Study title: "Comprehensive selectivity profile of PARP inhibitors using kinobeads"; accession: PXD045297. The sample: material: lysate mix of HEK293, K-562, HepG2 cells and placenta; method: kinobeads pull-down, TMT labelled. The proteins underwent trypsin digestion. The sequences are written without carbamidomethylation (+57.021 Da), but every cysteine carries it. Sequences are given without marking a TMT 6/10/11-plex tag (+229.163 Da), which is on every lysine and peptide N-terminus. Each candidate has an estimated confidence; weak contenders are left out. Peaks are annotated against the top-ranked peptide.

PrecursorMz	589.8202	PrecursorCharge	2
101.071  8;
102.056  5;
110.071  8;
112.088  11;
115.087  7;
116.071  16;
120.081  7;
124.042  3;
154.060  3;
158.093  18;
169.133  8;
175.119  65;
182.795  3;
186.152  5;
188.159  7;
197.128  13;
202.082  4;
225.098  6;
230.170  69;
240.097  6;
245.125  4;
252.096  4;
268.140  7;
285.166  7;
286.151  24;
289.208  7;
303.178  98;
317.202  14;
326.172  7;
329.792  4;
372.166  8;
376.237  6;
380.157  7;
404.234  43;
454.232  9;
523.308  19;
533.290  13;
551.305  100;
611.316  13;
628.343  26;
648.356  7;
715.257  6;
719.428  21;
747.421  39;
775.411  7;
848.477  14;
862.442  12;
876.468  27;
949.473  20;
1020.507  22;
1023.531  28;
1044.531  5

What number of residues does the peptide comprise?
8 residues in total.

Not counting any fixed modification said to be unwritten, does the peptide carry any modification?
No, none.

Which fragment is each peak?
| m/z | ion |
|---|---|
| 551.305 | b3 |
| 303.178 | y2 |
| 230.170 | cleaved tag |
| 175.119 | y1 |
| 404.234 | b2 |
| 747.421 | b5 |
| 876.468 | b6 |
| 628.343 | y5 |
| 286.151 | y2-17 |
| 719.428 | a5 |
| 523.308 | a3 |
| 158.093 | y1-17 |
| 317.202 | b1 |
| 848.477 | a6 |
| 611.316 | y5-17 |
| 197.128 | internal-PV |
| 533.290 | b3-18 |
| 862.442 | y7 |
| 112.088 | immonium R-17 |
| 454.232 | internal-PVEQ |
| 169.133 | internal-PV-28 |
| 101.071 | immonium Q |
| 120.081 | immonium F |
| 285.166 | y2-18 |
| 775.411 | y6 |
| 648.356 | b4 |
| 289.208 | a1 |
| 326.172 | internal-PVE |
| 376.237 | a2 |
| 102.056 | immonium E |

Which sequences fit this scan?
SSFPVEQR
How sure: very strong, 99%

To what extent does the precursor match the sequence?
The calculated m/z equals 589.8220; accordingly, the error equals -3.0 ppm.

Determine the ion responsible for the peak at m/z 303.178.
m/z 303.178 is identified as y2, representing the last 2 residues (QR), charge 1+.

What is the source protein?
Serine/threonine-protein kinase SIK2 (SIK2, Q9H0K1), residues 342 to 349.

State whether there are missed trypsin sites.
Zero missed sites.